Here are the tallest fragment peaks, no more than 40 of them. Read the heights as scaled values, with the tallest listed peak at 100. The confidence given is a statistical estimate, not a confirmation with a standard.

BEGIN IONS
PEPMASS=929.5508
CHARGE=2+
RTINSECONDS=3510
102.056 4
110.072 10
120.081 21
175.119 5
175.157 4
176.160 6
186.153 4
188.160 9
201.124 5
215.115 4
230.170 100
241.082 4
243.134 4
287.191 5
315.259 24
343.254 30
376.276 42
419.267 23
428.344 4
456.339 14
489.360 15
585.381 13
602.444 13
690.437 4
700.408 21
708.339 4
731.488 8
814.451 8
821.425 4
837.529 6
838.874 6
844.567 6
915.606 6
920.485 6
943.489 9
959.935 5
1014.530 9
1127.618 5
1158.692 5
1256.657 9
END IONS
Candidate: [TMT6plex]-LENK[Succinyl]EALELLK[TMT6plex]
Conf.: about even
Other candidates: [TMT6plex]-LEK[Succinyl]NEALELLK[TMT6plex] [less likely]
The order of two neighbouring residues is in doubt.
Explained peaks under the best match:
mz,ion
230.17,cleaved tag
376.28,y1
343.25,b1
315.26,a1
489.36,y2
602.44,y3
1014.53,b6
943.49,b5
1256.66,b8
731.49,y4
814.45,b4
844.57,y5
915.61,y6
1127.62,b7
102.06,immonium E

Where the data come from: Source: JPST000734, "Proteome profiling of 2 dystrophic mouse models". Sample source (organism): Mus musculus. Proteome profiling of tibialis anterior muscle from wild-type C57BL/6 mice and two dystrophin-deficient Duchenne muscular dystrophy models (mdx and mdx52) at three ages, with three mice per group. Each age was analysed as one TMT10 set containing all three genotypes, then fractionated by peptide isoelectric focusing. The digesting enzyme was trypsin. The measurements used Q Exactive as the mass spectrometer and HCD for fragmentation.